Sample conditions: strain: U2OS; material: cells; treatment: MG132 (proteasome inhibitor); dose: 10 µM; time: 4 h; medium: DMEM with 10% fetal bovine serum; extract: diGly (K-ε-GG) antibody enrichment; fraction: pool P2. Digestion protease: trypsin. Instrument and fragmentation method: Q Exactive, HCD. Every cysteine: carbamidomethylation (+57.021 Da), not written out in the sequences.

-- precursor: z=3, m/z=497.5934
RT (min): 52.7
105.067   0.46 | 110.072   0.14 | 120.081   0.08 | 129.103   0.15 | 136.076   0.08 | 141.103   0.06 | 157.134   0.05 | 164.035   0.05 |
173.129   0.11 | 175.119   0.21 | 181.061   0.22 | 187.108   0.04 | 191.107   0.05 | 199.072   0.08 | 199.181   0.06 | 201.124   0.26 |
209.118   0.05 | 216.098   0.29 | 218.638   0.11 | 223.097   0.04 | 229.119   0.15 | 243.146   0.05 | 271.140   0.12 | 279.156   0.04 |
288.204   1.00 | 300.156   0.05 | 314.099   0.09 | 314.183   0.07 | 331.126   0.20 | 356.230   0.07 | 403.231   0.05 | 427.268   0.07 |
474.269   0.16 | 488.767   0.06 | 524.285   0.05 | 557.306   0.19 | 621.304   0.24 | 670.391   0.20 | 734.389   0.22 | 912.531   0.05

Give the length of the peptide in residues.
Length: 12 residues.

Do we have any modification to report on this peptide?
Yes. To be listed: a diglycine remnant of ubiquitin on K6 and oxidation on M8.

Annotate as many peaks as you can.
y1 = 175.12 | b2-NH3 = 199.07 | int. DL-CO = 201.12 | b2 = 216.10 | int. DL = 229.12 | y2 = 288.20 | int. DLA = 300.16 | b3-NH3 = 314.10 | int. AK(+114.04) = 314.18 | b3 = 331.13 | int. K(+114.04)I = 356.23 | y3 = 403.23 | int. LAK(+114.04) = 427.27 | y4 = 474.27 | y7^2+ = 488.77 | y8^2+ = 524.29 | y5-CH4SO = 557.31 | y5 = 621.30 | y6-CH4SO = 670.39 | y6 = 734.39 | y7-CH4SO = 912.53

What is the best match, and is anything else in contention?
SQDLAK(+114.04)IM(+15.99)ADIR - 99%